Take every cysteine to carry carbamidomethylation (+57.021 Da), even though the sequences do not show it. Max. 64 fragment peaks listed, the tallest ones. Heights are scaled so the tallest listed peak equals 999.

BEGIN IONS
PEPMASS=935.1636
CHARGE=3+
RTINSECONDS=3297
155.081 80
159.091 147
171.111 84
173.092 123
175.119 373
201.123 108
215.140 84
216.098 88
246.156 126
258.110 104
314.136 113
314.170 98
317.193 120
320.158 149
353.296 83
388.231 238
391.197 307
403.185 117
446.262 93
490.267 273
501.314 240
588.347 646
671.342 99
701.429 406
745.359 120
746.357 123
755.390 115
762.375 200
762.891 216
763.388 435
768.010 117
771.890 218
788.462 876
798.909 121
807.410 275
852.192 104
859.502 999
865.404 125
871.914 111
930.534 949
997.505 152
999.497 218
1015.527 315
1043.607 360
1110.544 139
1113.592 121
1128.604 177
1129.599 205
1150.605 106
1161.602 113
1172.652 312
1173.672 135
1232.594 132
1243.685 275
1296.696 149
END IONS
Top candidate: YGVAVGNTPGVLTETTAELAASLSLAAAR
Probability: 0.99
PTMs: none; Mass error: -2.6 ppm; Share of listed intensity explained: 70%; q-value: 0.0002; Residues whose order the peaks leave open: Y1-V3, G6-T8, P9-V11, T13-T16
Fragment matches: 859.50 (y9); 930.53 (y10); 788.46 (y8); 588.35 (y6); 701.43 (y7); 175.12 (y1); 1043.61 (y11); 1015.53 (b11); 1172.65 (y12); 391.20 (b4); 1243.69 (y13); 490.27 (b5); 501.31 (y5); 388.23 (y4); 1129.60 (b12 M+1); 762.38 (b8); 1128.60 (b12); 997.51 (b11-H2O); 320.16 (b3); 246.16 (y2); 173.09 (int(TA)); 317.19 (y3); 745.36 (b8-NH3); 403.19 (int(ETTA)); 201.12 (int(SL)); 314.17 (int(AEL)); 216.10 (int(NT)); 215.14 (int(LT)); 171.11 (int(VA)); 155.08 (int(PG))

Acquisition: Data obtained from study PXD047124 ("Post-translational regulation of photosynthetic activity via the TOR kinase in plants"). The sample was prepared from Nicotiana benthamiana. Proteins were digested with trypsin. Instrument: Q Exactive; fragmentation: HCD.